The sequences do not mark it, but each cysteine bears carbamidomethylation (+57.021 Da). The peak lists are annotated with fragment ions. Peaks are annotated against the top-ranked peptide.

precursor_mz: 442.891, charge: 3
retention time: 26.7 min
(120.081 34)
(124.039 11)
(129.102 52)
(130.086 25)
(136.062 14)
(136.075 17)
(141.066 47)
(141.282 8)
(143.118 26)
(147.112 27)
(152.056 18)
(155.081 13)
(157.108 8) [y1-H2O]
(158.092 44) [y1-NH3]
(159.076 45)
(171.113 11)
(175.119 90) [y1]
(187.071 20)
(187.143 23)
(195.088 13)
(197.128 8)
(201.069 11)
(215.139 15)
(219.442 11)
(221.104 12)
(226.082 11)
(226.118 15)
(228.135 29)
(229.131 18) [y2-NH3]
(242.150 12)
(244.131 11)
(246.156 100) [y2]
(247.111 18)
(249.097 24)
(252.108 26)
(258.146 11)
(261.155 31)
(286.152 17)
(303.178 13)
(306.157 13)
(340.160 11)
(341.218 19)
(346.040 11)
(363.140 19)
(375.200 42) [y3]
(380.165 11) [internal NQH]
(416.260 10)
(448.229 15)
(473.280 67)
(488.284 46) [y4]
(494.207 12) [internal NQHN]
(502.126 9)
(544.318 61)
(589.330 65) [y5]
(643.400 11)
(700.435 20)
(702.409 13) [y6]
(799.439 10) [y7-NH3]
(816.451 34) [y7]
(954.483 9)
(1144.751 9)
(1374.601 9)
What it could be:
- MNQHNITIEAR | 99%
Modifications: none
Formula: C54H91N19O18S
Calculated mass: 1325.6510 Da
Explained intensity: 34%
Backbone bonds with an ion: 7 of 10
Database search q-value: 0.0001
Source protein: Acetolactate synthase isozyme II small subunit (ilvM, B4F1U1)
Organism: Proteus mirabilis
Measured neutral mass: 1325.651 Da
Order not shown by the fragments: M1-H4

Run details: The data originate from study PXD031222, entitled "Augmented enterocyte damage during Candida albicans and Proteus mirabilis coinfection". The study's record names Candida albicans and Proteus mirabilis HI4320. Recorded for this sample: strain: HI4320; medium: KBM cell culture medium; treatment: none (unconditioned medium); time: 5 h. Peptides were generated by digestion with trypsin. The mass spectrometer was Q Exactive HF.